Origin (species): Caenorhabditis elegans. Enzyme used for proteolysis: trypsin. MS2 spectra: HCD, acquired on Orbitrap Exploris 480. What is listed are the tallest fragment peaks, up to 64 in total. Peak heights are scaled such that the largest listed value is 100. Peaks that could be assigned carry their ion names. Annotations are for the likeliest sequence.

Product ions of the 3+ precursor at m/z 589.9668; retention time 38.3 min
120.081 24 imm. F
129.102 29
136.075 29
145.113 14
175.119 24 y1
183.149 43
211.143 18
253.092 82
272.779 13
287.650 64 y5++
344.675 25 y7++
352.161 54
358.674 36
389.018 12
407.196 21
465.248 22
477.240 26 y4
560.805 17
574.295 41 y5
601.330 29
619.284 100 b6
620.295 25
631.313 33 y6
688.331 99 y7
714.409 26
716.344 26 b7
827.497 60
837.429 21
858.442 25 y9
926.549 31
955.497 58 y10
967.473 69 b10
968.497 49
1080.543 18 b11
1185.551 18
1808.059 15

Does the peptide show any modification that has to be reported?
Yes. Modification(s): oxidation on M5.

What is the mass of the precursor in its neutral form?
1766.879 Da; that is (m/z − 1.00728) times 3.

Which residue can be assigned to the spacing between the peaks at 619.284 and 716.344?
Delta = 97.060; match: proline (P) (residue mass 97.053).

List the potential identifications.
VPFGM(+15.99)APPPGLGGPSTNR
Chance of being right: 99%
Other candidates: none

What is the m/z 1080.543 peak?
m/z: 1080.543 | Ion: b11 | Description: the first 11 residues (VPFGMAPPPGL), charge 1+

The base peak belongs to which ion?
At m/z 619.284: b6, corresponding to the first 6 residues (VPFGMA), charge 1+.

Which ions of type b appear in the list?
b6, b7, b10 and b11.